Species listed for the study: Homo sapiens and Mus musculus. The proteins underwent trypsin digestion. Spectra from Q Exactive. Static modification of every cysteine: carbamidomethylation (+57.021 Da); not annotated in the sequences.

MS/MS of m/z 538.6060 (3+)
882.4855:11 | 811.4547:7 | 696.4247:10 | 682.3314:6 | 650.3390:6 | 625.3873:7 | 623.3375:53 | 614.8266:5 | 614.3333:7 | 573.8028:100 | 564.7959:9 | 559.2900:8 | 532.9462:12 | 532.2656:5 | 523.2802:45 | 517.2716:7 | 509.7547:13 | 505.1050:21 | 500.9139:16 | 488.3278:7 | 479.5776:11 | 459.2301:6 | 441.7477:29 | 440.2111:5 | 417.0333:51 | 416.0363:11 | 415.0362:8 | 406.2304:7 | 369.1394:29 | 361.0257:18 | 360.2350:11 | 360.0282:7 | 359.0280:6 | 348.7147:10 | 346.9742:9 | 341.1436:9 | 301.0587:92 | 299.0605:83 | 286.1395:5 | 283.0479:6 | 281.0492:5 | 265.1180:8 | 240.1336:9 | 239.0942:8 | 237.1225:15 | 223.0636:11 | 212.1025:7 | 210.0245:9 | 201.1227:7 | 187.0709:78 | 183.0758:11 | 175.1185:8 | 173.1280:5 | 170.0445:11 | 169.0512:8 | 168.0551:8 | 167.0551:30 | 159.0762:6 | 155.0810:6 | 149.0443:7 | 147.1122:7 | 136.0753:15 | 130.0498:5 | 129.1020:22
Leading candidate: [-17.0265]-QAGEVTYADAHKGRK
Confidence: almost certain, 99%
Calculated monoisotopic mass: 1612.7958 Da | Explained intensity: 40% | Backbone bonds with an ion: 11 of 14 | Residues the ladder does not order: Q1-A2, G3-E4, G13-R14
Peaks accounted for: {"147.1122": "y1", "360.2350": "y3", "488.3278": "y4", "625.3873": "y5", "696.4247": "y6", "348.7147": "y6^2+", "811.4547": "y7", "406.2304": "y7^2+", "882.4855": "y8", "441.7477": "y8^2+", "523.2802": "y9^2+", "573.8028": "y10^2+", "623.3375": "y11^2+", "183.0758": "b2", "369.1394": "b4", "129.1020": "y1-H2O", "564.7959": "y10-H2O^2+", "614.3333": "y11-H2O^2+", "614.8266": "y11-NH3^2+", "155.0810": "a2", "212.1025": "a3", "341.1436": "a4", "286.1395": "int(GEV)", "136.0753": "imm. Y"}